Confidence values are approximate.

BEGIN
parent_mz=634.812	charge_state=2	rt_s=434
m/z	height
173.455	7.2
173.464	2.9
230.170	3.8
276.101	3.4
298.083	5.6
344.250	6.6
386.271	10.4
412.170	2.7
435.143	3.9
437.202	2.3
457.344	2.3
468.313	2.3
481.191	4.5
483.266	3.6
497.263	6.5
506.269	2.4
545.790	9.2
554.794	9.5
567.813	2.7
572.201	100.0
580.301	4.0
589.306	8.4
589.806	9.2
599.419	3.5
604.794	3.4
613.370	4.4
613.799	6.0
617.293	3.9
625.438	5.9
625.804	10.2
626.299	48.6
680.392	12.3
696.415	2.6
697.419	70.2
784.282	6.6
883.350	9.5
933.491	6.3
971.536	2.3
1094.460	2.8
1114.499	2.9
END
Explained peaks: -
Proposed peptides: no reliable match

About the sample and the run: organism=Homo sapiens. The proteins had been digested by trypsin. The peptide ions were fragmented by HCD; the mass spectrometer was Orbitrap Fusion.